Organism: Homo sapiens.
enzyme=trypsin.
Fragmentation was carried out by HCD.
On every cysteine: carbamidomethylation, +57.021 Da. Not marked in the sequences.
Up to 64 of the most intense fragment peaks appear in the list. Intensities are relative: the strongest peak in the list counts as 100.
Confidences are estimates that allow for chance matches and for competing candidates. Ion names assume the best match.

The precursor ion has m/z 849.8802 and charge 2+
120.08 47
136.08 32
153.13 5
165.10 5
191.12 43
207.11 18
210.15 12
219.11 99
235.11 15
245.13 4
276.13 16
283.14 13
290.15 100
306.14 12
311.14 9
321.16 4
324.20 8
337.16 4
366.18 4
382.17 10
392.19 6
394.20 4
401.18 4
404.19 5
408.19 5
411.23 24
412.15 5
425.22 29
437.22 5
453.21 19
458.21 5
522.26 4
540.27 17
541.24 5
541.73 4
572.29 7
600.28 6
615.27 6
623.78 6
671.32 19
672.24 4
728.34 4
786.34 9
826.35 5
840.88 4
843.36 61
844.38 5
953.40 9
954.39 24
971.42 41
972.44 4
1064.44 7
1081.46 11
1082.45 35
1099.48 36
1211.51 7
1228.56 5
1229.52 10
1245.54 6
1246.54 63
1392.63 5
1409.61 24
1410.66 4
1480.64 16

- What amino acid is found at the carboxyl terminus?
  Lysine, K.

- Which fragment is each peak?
  153.13 -> y1 | 210.15 -> y2 | 324.20 -> y3 | 411.23 -> y4 | 540.27 -> y5 | 671.32 -> y6 | 786.34 -> y7 | 843.36 -> y8 | 971.42 -> y9 | 1099.48 -> y10 | 1246.54 -> y11 | 1409.61 -> y12 | 1480.64 -> y13 | 219.11 -> b2 | 290.15 -> b3 | 453.21 -> b4 | 600.28 -> b5 | 728.34 -> b6 | 394.20 -> y4-NH3 | 522.26 -> y5-H2O | 953.40 -> y9-H2O | 954.39 -> y9-NH3 | 1081.46 -> y10-H2O | 1082.45 -> y10-NH3 | 541.24 -> y10-H2O 2+ | 541.73 -> y10-NH3 2+ | 1229.52 -> y11-NH3 | 615.27 -> y11-NH3 2+ | 191.12 -> a2 | 425.22 -> a4 | 572.29 -> a5 | 840.88 -> parent-H2O 2+ | 207.11 -> int AY-CO | 235.11 -> int AY | 276.13 -> int FQ | 283.14 -> int YF-CO | 306.14 -> int AAY | 311.14 -> int YF | 382.17 -> int AYF | 404.19 -> int FQQ | 120.08 -> immonium F | 136.08 -> immonium Y

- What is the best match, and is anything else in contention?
  FAAYFQQGDMESNGK(+6.02)
Match probability: 0.99

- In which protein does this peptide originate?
  Glucose-6-phosphate isomerase (GPI, P06744), residues 348 to 362.

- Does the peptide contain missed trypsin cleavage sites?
  The peptide contains none.

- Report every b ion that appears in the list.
  b2, b3, b4, b5 and b6.